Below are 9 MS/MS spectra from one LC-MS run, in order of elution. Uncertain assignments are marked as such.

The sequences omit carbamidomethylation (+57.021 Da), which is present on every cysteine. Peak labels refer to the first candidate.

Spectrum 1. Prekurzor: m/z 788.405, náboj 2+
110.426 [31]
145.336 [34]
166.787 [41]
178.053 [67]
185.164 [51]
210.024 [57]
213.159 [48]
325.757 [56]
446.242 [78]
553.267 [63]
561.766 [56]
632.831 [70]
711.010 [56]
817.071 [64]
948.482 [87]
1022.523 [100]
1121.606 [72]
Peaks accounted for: y10 at 1022.523, y4 at 446.242, y11 at 1121.606, b6 at 553.267
Matches:
* ATGSHVTGAISFPMAK isolated at M+1, 60%
* anything else, 40%

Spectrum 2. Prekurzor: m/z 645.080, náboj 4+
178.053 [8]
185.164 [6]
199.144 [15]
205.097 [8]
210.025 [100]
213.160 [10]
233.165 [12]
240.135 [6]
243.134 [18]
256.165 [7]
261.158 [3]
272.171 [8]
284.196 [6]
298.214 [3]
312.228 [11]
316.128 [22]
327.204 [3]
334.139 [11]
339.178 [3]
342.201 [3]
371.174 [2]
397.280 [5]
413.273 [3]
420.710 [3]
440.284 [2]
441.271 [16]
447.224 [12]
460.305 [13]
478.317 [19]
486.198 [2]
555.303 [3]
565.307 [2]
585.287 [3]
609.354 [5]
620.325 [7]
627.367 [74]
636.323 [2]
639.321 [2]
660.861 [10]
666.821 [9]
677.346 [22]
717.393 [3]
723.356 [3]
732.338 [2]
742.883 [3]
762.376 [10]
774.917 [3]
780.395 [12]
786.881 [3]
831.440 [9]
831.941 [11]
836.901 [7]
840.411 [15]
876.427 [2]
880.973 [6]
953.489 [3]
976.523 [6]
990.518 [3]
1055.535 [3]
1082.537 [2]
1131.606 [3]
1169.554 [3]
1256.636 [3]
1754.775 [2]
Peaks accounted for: y6 at 677.346, y7 at 840.411, y11^2+ at 666.821, y2 at 272.171, y5 at 620.325, b3 at 256.165, y10^2+ at 585.287, b7^2+ at 342.201, y6^2+ at 339.178, y8 at 953.489, y7^2+ at 420.710, y12^2+ at 723.356, b11 at 1131.606, y10 at 1169.554, b6 at 555.303, y9 at 1082.537
Matches:
* AALVAEKETFAIYSELYGPNHPR isolated at M+1, 99%

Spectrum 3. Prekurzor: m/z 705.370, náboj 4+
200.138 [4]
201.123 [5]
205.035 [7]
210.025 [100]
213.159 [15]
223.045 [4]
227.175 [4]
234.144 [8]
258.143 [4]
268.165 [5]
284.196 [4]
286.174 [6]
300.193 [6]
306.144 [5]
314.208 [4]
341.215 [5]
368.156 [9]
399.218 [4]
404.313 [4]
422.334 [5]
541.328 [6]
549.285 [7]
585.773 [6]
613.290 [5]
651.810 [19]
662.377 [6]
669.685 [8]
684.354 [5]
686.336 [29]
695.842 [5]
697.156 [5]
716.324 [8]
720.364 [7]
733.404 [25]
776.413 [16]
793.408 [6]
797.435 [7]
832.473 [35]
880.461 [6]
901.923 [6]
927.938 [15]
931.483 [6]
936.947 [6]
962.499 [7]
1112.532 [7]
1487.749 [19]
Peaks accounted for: y8 at 832.473, b12-NH3^2+ at 686.336, y7 at 733.404, b13 at 1487.749, b17-H2O^2+ at 927.938, y2 at 234.144, y5 at 549.285, y18-H2O^2+ at 931.483, b10-H2O^2+ at 585.773, b17^2+ at 936.947, y6 at 662.377, internal IVA at 284.196, b3 at 314.208
Matches:
* ITVRDDHTSYLSVPSNSIVAISLDSK isolated at M+1, 80%
* ITVRDDHTSYLSVPSN[Deamidated]SIVAISLDSK, 5%
A deamidated peptide is hard to tell from a heavier isotope of the unmodified one.

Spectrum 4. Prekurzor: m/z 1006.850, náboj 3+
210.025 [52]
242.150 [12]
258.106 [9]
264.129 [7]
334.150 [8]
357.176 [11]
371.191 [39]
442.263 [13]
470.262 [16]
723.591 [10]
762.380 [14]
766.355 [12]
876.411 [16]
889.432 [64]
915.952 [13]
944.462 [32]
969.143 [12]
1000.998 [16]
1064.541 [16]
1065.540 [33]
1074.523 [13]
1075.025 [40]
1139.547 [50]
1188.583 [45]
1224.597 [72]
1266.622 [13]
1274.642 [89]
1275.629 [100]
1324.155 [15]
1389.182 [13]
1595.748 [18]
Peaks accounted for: y11-NH3 at 1275.629, y24^2+ at 1274.642, y22^2+ at 1188.583, y20^2+ M+1 at 1075.025, b4 at 371.191, y20-H2O^2+ at 1065.540, y18^2+ at 944.462, y9 at 1064.541, b5 at 470.262, y19^2+ at 1000.998, y25^2+ at 1324.155, y6-NH3 at 762.380, y17^2+ at 915.952, y20^2+ at 1074.523, a5 at 442.263, b3 at 242.150, internal GAEV at 357.176, internal GAE at 258.106
Matches:
* LGAEVTAVEFLGHVGGMGIDGEVSKNFQR isolated at M+1, 90%

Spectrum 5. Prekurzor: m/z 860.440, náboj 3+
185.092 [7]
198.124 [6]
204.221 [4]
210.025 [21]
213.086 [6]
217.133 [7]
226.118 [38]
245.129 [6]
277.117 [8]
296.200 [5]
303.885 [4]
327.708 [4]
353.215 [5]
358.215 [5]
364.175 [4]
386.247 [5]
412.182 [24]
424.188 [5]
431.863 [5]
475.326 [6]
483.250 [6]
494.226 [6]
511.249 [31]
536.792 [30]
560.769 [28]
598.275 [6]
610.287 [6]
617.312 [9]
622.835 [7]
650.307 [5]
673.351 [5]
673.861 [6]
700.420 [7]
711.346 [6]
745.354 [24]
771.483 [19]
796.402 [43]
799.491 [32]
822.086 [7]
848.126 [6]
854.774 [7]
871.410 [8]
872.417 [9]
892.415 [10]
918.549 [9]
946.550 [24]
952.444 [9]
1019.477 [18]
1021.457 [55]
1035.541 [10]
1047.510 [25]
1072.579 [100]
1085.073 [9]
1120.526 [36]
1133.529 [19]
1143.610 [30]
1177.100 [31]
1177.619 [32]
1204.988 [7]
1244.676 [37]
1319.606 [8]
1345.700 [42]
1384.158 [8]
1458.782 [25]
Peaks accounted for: y9 at 1072.579, b9 at 1021.457, y12 at 1345.700, b2 at 226.118, y11 at 1244.676, b10 at 1120.526, y21^2+ at 1177.100, b5 at 511.249, y9^2+ at 536.792, y10 at 1143.610, y13 at 1458.782, b4 at 412.182, b7 at 745.354, b8 at 892.415, internal FE at 277.117, internal PF-CO at 217.133, y11^2+ at 622.835, a2 at 198.124, y4 at 475.326, internal PFSHEL at 711.346, b5-NH3 at 494.226, internal PF at 245.129, b6 at 598.275, y12^2+ at 673.351, internal FFE at 424.188
Matches:
* PQGEVSFFEVLTTAPFSHELSKK isolated at M+1, 99%

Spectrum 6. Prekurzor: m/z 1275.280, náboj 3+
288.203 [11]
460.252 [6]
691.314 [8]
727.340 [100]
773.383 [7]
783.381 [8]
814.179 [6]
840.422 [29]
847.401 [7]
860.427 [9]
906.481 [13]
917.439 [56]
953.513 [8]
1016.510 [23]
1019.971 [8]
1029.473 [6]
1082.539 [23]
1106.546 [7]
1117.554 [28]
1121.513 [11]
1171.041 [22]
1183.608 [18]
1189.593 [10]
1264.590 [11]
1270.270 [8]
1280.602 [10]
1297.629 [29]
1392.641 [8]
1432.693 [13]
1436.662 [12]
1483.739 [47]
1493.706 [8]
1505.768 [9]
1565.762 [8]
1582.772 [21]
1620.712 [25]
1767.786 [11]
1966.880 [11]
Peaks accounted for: y5 at 727.340, y11 at 1483.739, y10 at 1297.629, y6 at 840.422, y8 at 1082.539, b21^2+ at 1171.041, y12 at 1582.772, y9 at 1183.608, b20^2+ at 1121.513, b11 at 1280.602, y7 at 953.513, b14 at 1565.762, b12^2+ at 691.314, b14^2+ at 783.381, b18-H2O^2+ at 1019.971
Matches:
* TVSPYCHINAHTLAETFNANVWNTEIIPEYYR, 90%

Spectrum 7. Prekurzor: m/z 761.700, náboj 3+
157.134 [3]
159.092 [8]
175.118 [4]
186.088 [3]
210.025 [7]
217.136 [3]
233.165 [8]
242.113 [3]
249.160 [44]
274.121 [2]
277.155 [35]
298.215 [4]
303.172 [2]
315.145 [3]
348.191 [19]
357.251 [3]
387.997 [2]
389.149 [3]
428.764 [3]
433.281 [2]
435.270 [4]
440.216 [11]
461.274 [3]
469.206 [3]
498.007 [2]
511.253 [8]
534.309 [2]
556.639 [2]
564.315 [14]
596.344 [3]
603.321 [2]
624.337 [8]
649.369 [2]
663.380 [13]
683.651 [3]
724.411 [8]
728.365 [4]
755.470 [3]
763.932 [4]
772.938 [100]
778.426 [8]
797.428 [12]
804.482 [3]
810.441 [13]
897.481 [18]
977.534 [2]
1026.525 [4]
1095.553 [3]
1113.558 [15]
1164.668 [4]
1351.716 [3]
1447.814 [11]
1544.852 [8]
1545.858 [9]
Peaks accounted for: a2 at 249.160, b2 at 277.155, y7 at 897.481, y9 at 1113.558, y4 at 564.315, y5 at 663.380, y6 at 810.441, y1 at 175.118, y8 at 1026.525, y3 at 435.270, y9-H2O at 1095.553, internal CLD at 389.149
Matches:
* YICLDVANGYSESFVEFIR isolated at M+1, 70%
* YICLDVAN[Deamidated]GYSESFVEFIR, 25%
A deamidated peptide is hard to tell from a heavier isotope of the unmodified one.

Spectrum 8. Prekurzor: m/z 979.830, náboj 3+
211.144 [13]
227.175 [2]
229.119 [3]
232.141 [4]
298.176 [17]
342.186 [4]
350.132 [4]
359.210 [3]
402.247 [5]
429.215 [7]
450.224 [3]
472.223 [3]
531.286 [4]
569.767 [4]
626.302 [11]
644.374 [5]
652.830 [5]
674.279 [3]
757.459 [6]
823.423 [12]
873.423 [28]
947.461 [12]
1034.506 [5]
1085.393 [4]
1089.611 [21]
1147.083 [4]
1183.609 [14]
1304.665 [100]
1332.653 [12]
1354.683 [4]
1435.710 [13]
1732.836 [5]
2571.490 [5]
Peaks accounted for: y12 at 1332.653, b6-H2O at 626.302, y7 at 757.459, y4 at 402.247, y6 at 644.374, y24^2+ at 1354.683, y20^2+ at 1147.083, y2 at 232.141, y5 at 531.286, b4 at 472.223, b2 at 229.119
Matches:
* VEWGTAILACKDFLNDTNMLLEGIGR isolated at M+1, 90%

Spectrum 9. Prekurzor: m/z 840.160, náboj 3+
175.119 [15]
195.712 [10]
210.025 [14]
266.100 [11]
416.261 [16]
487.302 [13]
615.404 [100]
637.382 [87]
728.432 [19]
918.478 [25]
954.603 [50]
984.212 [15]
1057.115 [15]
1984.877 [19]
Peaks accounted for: y8 at 954.603, y6 at 728.432, y3 at 416.261, y1 at 175.119, y4 at 487.302
Matches:
* GYFLKGPLVFLEQAIIQLALQR isolated at M+1, 60%
* anything else, 40%

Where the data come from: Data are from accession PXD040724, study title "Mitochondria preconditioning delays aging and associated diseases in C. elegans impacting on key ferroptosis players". The sample analysed here came from Caenorhabditis elegans. The study asks whether mild iron depletion, through frataxin silencing or the iron chelator bipyridine, protects C. elegans against hypoxia-, age- and proteotoxicity-induced neuromuscular decline, possibly by counteracting ferroptosis. Proteomics of worm lysates was used to examine the mechanism. The sample: material: whole worms; extract: tryptic digest of worm lysate. Proteins were digested with trypsin. MS instrument: Q Exactive.